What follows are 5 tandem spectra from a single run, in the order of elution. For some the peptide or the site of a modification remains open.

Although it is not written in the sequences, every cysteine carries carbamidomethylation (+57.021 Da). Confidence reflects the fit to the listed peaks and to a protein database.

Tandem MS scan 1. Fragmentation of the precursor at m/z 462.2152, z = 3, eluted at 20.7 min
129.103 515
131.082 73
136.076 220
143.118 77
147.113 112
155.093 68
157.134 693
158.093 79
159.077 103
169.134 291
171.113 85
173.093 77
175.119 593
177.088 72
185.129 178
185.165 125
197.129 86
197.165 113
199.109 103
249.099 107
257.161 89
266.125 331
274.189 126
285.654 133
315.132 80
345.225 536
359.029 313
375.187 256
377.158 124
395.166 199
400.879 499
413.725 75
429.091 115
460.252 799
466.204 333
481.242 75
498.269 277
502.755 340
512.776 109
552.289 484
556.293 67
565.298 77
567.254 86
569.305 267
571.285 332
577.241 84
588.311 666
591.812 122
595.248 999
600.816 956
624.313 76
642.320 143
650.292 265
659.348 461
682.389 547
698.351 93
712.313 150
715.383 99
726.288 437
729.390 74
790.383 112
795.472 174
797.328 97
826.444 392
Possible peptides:
- HQEAEMAQN(deam)AVR: 99%
What each peak is: y1+ (175.12) | y2+ (274.19) | y3+ (345.23) | y4+ (460.25) | y5+ (588.31) | y6+ (659.35) | y7+ (790.38) | b2+ (266.13) | b3+ (395.17) | b4+ (466.20) | b5+ (595.25) | b6+ (726.29) | b7+ (797.33) | y1-NH3+ (158.09) | y2-NH3+ (257.16) | y5-NH3+ (571.29) | y6-NH3+ (642.32) | b2-NH3+ (249.10) | b3-H2O+ (377.16) | b5-H2O+ (577.24) | a5+ (567.25) | int. AV-CO (143.12) | int. AV (171.11) | int. AQN(deam) (315.13)

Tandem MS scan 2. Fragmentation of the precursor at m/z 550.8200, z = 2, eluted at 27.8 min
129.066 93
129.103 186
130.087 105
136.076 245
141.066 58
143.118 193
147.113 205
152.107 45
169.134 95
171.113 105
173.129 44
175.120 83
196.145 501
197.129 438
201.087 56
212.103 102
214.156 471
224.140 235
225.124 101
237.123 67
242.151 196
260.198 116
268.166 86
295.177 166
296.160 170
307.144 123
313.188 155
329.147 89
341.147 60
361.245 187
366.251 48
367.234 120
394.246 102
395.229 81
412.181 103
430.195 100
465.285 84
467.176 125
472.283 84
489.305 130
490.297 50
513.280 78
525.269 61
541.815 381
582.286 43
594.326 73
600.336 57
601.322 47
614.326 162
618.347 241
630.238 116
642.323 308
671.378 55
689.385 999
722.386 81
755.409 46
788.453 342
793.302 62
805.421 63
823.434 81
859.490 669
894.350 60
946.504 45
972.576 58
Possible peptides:
- QLAVAQ(deam)QTLK: 75%
- QLAVAQQ(deam)TLK: 20%
Localization is not certain.
What each peak is for the first candidate: y1+ (147.11) | y2+ (260.20) | y3+ (361.25) | y4+ (489.31) | y5+ (618.35) | y6+ (689.39) | y7+ (788.45) | y8+ (859.49) | y9+ (972.58) | b2+ (242.15) | b3+ (313.19) | y1-H2O+ (129.10) | y1-NH3+ (130.09) | y5-H2O+ (600.34) | y5-NH3+ (601.32) | y6-H2O+ (671.38) | b2-H2O+ (224.14) | b2-NH3+ (225.12) | b3-H2O+ (295.18) | b3-NH3+ (296.16) | b4-H2O+ (394.25) | b4-NH3+ (395.23) | b5-H2O+ (465.29) | b6-H2O+ (594.33) | b7-H2O+ (722.39) | b8-H2O+ (823.43) | a2+ (214.16) | precursor-H2O++ (541.82) | int. AV-CO (143.12) | int. AV (171.11) | int. AQ(deam) (201.09) | int. AQ(deam)Q (329.15) | int. AQ(deam)QT (430.20)

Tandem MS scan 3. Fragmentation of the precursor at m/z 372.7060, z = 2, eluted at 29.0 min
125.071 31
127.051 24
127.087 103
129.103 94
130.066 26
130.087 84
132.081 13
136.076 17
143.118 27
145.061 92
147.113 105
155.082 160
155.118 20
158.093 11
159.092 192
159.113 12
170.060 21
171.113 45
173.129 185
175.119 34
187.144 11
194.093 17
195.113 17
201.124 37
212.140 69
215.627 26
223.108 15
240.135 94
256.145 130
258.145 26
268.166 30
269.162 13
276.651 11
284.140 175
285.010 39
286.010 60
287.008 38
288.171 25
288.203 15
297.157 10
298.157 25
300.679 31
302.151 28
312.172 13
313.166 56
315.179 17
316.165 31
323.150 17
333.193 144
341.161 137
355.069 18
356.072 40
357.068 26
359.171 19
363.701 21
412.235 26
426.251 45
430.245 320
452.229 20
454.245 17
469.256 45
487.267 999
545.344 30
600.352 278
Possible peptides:
- GSLGPWK: 99%
What each peak is: y1+ (147.11) | y2+ (333.19) | y3+ (430.25) | y4+ (487.27) | y5+ (600.35) | y5++ (300.68) | b2+ (145.06) | b3+ (258.15) | y1-H2O+ (129.10) | y1-NH3+ (130.09) | y2-NH3+ (316.17) | y3-H2O+ (412.24) | y4-H2O+ (469.26) | b2-H2O+ (127.05) | b3-H2O+ (240.14) | b4-H2O+ (297.16) | precursor-H2O++ (363.70) | int. GP-CO (127.09) | int. LG-CO (143.12) | int. GP (155.08) | int. LG (171.11) | int. SL-CO (173.13) | int. SL (201.12) | int. PW-CO (256.15) | int. LGP (268.17) | int. PW (284.14) | int. GPW (341.16) | int. LGPW (454.25) | imm(W) (159.09)

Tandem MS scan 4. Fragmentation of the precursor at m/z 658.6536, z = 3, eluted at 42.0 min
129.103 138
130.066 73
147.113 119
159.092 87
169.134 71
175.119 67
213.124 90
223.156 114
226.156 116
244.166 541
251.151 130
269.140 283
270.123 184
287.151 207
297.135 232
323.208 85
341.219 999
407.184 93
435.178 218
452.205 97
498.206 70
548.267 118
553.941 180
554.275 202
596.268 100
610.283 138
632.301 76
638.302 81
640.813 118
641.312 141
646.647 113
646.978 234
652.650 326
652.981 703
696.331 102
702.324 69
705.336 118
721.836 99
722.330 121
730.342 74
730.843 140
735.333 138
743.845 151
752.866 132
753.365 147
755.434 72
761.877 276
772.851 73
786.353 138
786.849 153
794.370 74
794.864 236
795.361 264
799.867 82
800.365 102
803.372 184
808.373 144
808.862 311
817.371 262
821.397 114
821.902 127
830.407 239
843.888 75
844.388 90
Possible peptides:
- QWHLEGSFPVLATEPPK and a calcium ion in place of two protons (+37.947 Da), position not fixed by the fragments: 90%
What each peak is: y1+ (147.11) | y2+ (244.17) | y3+ (341.22) | y7+ (755.43) | y13++ (705.34) | y14++ (761.88) | y15++ (830.41) | y15+++ (553.94) | b3+ (452.21) | b12++ (702.32) | b14++ (817.37) | y1-H2O+ (129.10) | y2-H2O+ (226.16) | y3-H2O+ (323.21) | y13-H2O++ (696.33) | y14-H2O++ (752.87) | y14-NH3++ (753.37) | y15-H2O++ (821.40) | b2-H2O+ (297.14) | b3-NH3+ (435.18) | b4-NH3+ (548.27) | b13-H2O++ (743.85) | b14-H2O++ (808.37) | b14-NH3++ (808.86) | a2+ (287.15) | precursor-H2O+++ (652.65) | precursor-NH3+++ (652.98) | int. HL-CO (223.16) | int. HL (251.15) | imm(W) (159.09) | y15+++ isotope (554.28) | y15-H2O++ isotope (821.90)

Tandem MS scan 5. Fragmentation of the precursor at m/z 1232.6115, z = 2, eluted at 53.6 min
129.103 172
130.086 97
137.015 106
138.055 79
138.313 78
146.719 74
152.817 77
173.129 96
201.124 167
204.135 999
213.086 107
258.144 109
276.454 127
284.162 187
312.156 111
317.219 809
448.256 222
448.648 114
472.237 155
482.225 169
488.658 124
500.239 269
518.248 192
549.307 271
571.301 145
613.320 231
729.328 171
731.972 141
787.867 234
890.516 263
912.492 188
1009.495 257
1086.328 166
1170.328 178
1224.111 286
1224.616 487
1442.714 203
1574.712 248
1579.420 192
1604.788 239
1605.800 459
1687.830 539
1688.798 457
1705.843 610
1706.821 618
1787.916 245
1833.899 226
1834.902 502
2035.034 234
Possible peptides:
- ISTESIQTYEETAVIVETMIGK plus a sodium ion in place of a proton (+21.982 Da), site not determined: 90%
What each peak is: y2+ (204.14) | y3+ (317.22) | y4+ (448.26) | y5+ (549.31) | y8+ (890.52) | y14+ (1604.79) | y15+ (1705.84) | y16+ (1833.90) | b2+ (201.12) | b5+ (518.25) | b14+ (1574.71) | b15+ (1687.83) | y1-H2O+ (129.10) | y1-NH3+ (130.09) | y15-NH3+ (1688.80) | b3-H2O+ (284.16) | b5-H2O+ (500.24) | b6-H2O+ (613.32) | a2+ (173.13) | precursor-NH3++ (1224.11) | precursor-NH3++ isotope (1224.62) | y14+ isotope (1605.80)

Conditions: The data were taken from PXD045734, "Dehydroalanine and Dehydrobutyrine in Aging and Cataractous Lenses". This sample is of Homo sapiens origin. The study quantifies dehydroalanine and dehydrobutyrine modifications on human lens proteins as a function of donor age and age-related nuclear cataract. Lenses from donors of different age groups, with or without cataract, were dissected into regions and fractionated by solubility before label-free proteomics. Experimental condition: material: lens fiber cells; extract: urea-insoluble fraction. Cleavage enzyme: trypsin. The instrument was Q Exactive, and the fragmentation method was HCD.